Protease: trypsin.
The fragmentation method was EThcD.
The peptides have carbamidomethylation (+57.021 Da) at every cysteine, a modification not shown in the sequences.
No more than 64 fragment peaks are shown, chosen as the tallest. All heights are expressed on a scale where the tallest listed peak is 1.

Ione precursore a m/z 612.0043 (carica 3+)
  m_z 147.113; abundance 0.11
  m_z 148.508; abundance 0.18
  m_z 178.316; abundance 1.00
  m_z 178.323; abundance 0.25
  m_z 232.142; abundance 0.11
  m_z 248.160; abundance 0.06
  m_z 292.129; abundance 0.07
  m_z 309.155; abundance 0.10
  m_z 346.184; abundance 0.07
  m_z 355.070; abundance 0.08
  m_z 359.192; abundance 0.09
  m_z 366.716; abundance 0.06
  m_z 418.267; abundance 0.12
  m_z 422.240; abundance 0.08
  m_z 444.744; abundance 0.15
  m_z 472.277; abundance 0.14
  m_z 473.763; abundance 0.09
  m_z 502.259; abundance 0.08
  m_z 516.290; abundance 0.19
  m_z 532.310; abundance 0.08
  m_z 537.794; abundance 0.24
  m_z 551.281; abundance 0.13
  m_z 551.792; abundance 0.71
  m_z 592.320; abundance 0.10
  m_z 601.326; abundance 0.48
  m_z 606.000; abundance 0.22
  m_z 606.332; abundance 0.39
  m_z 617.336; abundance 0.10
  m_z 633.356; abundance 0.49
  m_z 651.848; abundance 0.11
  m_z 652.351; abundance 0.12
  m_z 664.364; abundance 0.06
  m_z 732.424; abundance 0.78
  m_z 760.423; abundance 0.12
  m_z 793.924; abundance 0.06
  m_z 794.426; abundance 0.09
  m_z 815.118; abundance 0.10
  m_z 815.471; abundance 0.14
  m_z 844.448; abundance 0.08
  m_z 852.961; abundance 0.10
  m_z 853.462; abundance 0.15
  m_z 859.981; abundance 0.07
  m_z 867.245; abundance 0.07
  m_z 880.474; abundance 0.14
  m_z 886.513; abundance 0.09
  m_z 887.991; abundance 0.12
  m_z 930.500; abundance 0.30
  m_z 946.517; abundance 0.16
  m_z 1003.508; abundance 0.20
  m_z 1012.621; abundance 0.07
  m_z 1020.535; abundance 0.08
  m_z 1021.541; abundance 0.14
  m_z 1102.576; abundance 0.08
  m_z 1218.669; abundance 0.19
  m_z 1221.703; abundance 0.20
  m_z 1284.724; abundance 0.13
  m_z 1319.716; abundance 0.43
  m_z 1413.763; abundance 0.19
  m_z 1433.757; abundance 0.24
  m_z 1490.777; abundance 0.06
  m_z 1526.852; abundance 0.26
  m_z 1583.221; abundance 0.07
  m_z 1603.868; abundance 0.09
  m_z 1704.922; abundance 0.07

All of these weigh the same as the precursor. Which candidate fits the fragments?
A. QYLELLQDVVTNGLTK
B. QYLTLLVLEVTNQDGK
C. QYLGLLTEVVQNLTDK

QYLELLQDVVTNGLTK, labeled A. b, y, c and z ions matched: 33 for A, 13 for B and 8 for C.

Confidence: 0.99
Ion assignments: {"147.113": "y1", "232.142": "z2", "248.160": "y2", "292.129": "b2", "309.155": "c2", "366.716": "y7 2+", "418.267": "y4", "422.240": "c3", "473.763": "y9 2+", "516.290": "z5", "532.310": "y5", "537.794": "y10 2+", "551.281": "c4", "606.000": "precursor-H2O 3+", "606.332": "precursor-NH3 3+", "617.336": "z6", "633.356": "y6", "664.364": "c5", "732.424": "y7", "760.423": "b6", "815.471": "z8", "930.500": "z9", "946.517": "y9", "1003.508": "b8", "1020.535": "c8", "1102.576": "b9", "1218.669": "c10", "1284.724": "z12", "1319.716": "c11", "1413.763": "z13", "1433.757": "c12", "1490.777": "c13", "1526.852": "z14", "1603.868": "c14", "1704.922": "c15"}